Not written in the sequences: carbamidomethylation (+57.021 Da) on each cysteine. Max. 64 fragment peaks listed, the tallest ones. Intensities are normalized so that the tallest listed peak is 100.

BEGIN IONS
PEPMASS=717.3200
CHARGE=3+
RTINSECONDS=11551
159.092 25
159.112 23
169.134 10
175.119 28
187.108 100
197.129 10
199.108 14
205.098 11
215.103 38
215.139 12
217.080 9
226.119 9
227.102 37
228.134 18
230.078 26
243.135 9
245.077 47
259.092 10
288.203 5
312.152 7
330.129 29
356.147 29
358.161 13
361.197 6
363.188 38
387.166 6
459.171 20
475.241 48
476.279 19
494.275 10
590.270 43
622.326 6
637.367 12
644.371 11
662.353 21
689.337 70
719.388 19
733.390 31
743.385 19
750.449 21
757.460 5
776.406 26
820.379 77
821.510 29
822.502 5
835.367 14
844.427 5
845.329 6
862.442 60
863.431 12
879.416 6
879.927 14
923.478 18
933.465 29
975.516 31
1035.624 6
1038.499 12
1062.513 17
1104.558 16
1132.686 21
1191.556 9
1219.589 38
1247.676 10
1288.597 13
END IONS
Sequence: LNFN[Deamidated]GEGEPEELMVDNWR [secure]
PTMs: deamidation on N4
Elemental formula: C93H136N24O33S
Calculated monoisotopic mass: 2148.9422 Da
Precursor mass error: -1.9 ppm
Share of listed intensity explained: 30%
From protein: Carbonic anhydrase 2 (CA2, P00918)
Protein positions: 228-245
Species: Homo sapiens
Precursor neutral mass: 2148.938 Da
Stretches of unproven order: L1-N2, F3-E8
Peak identities: 175.12 y1; 361.20 y2; 475.24 y3; 590.27 y4; 689.34 y5; 820.38 y6; 933.47 y7; 1062.51 y8; 1191.56 y9; 1288.60 y10; 228.13 b2; 845.33 b8-NH3; 356.15 internal-EPE; 159.09 immonium W

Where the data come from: The sample was taken from Homo sapiens. Experimental condition: material: colon mucosa biopsy (sigmoid); clinical group: healthy control; method: nanoLC C18, Q Exactive Plus, positive DDA, label-free. The peptides result from digestion with trypsin. Tandem mass spectra were obtained by HCD.